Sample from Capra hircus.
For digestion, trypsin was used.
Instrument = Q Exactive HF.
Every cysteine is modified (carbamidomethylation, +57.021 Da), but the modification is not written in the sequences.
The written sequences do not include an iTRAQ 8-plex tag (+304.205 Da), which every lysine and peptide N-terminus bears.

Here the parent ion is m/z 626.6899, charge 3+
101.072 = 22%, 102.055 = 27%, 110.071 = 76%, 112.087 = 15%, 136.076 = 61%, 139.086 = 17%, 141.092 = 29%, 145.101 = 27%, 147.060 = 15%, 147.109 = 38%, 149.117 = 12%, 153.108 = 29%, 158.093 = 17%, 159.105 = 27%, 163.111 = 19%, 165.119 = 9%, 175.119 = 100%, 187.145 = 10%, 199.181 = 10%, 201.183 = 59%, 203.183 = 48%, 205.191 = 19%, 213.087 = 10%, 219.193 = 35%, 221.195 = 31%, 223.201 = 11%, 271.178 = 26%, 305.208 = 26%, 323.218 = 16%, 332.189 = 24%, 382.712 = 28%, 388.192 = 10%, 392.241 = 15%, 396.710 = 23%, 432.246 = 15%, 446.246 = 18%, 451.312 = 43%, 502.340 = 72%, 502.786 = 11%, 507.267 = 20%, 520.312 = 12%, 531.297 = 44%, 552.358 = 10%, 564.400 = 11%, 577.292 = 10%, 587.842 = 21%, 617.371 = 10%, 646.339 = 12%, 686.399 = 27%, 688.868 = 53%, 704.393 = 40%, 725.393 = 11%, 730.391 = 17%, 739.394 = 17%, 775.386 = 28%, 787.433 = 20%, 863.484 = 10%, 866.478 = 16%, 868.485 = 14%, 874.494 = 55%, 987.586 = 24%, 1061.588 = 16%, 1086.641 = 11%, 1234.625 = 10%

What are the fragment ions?
102.055 [immonium E], 112.087 [immonium R-NH3], 158.093 [y1-NH3], 175.119 [y1], 271.178 [y2-NH3], 332.189 [b3 2+], 388.192 [b4-NH3 2+], 392.241 [b1], 396.710 [b4 2+], 446.246 [b5 2+], 502.340 [y4], 502.786 [b6 2+], 507.267 [b2], 531.297 [b7 2+], 587.842 [b8 2+], 617.371 [y5], 646.339 [b3-NH3], 686.399 [y12 2+], 688.868 [b10 2+], 704.393 [y6], 730.391 [b11-H2O 2+], 739.394 [b11 2+], 775.386 [b4-NH3], 787.433 [b12-NH3 2+], 874.494 [y8], 987.586 [y9], 1061.588 [b7], 1086.641 [y10]

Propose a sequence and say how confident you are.
SDREVLGISDTLIR
Match confidence: high
Competing matches: nothing close

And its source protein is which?
Cystathionine gamma-lyase (A0A8C2NS09), residues 372 to 385 (shared; other genes: 2).